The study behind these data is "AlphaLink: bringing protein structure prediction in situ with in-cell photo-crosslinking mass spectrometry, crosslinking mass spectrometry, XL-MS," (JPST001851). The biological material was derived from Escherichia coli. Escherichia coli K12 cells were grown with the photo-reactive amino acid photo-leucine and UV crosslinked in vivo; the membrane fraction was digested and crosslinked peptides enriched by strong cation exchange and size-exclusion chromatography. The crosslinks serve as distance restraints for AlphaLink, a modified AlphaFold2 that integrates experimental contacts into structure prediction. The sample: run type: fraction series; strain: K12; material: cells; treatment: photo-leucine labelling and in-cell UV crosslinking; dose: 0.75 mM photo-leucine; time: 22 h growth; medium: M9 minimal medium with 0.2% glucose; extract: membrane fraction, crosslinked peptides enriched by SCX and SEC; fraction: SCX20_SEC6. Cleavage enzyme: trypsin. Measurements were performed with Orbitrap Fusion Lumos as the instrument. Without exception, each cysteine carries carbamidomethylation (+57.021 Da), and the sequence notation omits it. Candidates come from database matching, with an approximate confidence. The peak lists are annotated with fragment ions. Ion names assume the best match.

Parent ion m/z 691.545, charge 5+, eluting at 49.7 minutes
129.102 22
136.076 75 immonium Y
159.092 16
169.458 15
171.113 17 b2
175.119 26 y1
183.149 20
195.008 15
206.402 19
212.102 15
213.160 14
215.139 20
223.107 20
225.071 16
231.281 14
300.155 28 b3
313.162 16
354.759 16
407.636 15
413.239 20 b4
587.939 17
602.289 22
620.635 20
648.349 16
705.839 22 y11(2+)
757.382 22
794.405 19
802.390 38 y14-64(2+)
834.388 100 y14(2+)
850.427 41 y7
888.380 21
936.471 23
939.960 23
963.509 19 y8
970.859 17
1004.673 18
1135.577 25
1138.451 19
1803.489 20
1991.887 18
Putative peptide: LGELLEALKQTYCGPIGAEYM[Oxidation]HITSTEEKR
Confidence: high, 90%
Next best: none in contention
Mods: oxidation on M21
Monoisotopic mass: 3452.6956 Da
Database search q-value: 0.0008
Protein: 2-oxoglutarate dehydrogenase E1 component (sucA, P0AFG5)
Position in protein: 153-182
Taxon: Escherichia coli